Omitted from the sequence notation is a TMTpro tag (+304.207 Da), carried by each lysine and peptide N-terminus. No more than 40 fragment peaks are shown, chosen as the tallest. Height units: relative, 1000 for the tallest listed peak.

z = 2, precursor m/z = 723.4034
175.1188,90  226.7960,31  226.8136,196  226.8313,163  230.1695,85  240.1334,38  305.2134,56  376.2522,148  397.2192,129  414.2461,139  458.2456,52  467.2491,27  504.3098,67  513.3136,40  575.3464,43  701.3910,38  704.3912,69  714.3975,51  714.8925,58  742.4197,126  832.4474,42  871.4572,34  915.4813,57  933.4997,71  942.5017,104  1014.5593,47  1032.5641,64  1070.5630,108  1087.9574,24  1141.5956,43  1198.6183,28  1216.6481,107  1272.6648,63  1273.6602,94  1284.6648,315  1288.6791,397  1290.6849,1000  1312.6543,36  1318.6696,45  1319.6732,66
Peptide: AQAEQTVPAAR
Estimated probability: 0.99
Chemical formula: C55[13C]7H105N17[15N]2O20
Precursor error: -2.5 ppm
Protein match: Uncharacterized protein (Bd0382, Q6MQS8)
Taxon: Bdellovibrio bacteriovorus
Neutral mass: 1444.792 Da
Peak annotations:
b1: 376.25
y4: 414.25
y4-NH3: 397.22
y7: 742.42
y10: 1070.56
y9: 942.50
y1: 175.12
b6: 933.50
b4: 704.39
b2: 504.31
b7: 1032.56
parent-NH3 2+: 714.89
b6-H2O: 915.48
cleaved tag: 305.21
parent-H2O 2+: 714.40
b7-H2O: 1014.56
b3: 575.35
b5: 832.45
y5: 513.31
int. PAA: 240.13
y8: 871.46

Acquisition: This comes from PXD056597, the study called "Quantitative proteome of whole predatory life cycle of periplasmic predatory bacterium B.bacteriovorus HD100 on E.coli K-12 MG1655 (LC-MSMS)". The sample was prepared from Bdellovibrio bacteriovorus HD100. Sample details: strain: HD100 and K-12 MG1655; material: cell pellet; genotype: wild type; medium: Ca/HEPES buffer. Proteolysis: trypsin. Note that the instrument was Orbitrap Fusion Lumos.